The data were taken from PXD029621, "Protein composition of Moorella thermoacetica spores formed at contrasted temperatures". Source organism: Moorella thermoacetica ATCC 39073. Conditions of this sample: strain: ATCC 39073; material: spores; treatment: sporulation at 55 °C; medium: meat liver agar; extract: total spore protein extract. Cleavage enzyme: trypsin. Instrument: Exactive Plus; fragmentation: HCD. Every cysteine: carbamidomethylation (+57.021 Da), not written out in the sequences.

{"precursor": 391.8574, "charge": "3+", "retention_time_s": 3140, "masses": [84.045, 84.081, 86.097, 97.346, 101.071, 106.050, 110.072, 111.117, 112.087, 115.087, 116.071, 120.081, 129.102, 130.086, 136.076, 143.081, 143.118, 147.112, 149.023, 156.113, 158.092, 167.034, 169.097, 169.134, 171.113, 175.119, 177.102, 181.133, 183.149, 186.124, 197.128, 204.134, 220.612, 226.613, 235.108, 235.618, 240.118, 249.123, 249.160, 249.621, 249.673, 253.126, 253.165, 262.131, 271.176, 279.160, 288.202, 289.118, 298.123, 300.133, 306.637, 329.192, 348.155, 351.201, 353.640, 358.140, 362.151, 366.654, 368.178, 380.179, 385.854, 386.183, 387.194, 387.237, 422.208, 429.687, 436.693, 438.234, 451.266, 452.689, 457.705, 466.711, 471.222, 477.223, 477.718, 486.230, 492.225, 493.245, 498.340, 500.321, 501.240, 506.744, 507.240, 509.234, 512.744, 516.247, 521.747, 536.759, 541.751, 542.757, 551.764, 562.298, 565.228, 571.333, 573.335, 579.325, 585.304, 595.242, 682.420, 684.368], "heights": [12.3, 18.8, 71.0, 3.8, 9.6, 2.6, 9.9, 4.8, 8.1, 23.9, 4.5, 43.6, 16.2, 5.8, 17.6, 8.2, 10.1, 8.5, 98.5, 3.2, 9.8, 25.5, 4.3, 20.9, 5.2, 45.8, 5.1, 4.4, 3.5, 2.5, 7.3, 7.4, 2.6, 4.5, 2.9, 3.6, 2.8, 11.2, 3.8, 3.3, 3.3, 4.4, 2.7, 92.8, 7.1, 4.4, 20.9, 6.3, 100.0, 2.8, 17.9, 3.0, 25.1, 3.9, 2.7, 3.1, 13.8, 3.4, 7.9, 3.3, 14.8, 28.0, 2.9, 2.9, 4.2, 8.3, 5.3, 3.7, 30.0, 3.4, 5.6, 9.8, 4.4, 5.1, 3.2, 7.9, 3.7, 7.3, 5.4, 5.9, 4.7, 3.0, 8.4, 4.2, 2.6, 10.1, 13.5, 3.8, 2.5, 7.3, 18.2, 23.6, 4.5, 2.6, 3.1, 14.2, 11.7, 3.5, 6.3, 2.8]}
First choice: AAVSIDQYLR and a calcium ion in place of two protons (+37.947 Da), position not fixed by the fragments [90%]
Peak annotations: Q-17 immonium at 84.045, L/I immonium at 86.097, Q immonium at 101.071, R-17 immonium at 112.087, a2 at 115.087, Y immonium at 136.076, b2 at 143.081, y1-17 at 158.092, y1 at 175.119, y2-17 at 271.176, y2 at 288.202, y5-17^2+ at 358.140, y5^2+ at 366.654, y9^3+ at 368.178, prec-18^3+ at 385.854, prec-17^3+ at 386.183, y3 at 451.266, y7-18^2+ at 457.705, y7^2+ at 466.711, y8-18^2+ at 507.240, y8^2+ at 516.247, y9-18^2+ at 542.757, y9^2+ at 551.764, y4-17 at 562.298, y4 at 579.325, b6 at 595.242